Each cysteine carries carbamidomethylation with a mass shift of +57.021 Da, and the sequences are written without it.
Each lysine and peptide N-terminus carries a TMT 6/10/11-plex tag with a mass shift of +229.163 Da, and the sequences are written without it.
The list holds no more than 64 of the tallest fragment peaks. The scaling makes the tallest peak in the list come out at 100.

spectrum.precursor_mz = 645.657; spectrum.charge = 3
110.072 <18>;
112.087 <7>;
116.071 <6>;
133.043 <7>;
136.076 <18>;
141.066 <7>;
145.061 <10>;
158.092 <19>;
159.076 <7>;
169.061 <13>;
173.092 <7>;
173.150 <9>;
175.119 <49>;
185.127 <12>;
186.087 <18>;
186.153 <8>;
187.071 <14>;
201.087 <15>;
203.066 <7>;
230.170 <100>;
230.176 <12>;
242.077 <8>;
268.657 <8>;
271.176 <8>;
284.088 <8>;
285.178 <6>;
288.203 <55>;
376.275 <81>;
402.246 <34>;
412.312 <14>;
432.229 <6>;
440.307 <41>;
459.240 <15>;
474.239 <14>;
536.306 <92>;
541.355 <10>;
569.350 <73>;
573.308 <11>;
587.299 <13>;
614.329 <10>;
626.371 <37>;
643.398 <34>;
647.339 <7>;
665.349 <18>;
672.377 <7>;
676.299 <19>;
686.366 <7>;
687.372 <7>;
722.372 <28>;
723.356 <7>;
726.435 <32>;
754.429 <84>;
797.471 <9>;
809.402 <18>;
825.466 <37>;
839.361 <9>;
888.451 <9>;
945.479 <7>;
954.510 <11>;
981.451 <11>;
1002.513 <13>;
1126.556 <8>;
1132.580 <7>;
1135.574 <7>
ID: PLEGQAEGDSGECK
ID confidence: 99%
Modified residues: only the fixed ones; Formula: C74[13C]8H133N19[15N]2O30S; Calculated mass: 1933.9457 Da; Intensity explained: 64%; Backbone bonds with an ion: 11 of 13; Observed mass: 1933.949 Da; Order taken from the database: P1-L2, G8-D9
Peak annotations:
133.043,immonium C(cam)
145.061,internal SG
158.092,internal GQ-CO
159.076,internal EG-CO
169.061,internal EG-H2O
173.092,internal AE-CO
186.087,internal GQ
187.071,internal EG
201.087,internal AE
203.066,internal DS
230.170,tag ion
268.657,y2^2
376.275,y1
412.312,a2
440.307,b2
536.306,y2
541.355,a3
569.350,b3
626.371,b4
647.339,y3-H2O
665.349,y3
722.372,y4
726.435,a5
754.429,b5
797.471,a6
809.402,y5
825.466,b6
954.510,b7
981.451,y7
1126.556,b9

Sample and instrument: Sample source (organism): Homo sapiens. Enzyme used for proteolysis: trypsin. MS instrument: Q Exactive HF | fragmentation: HCD.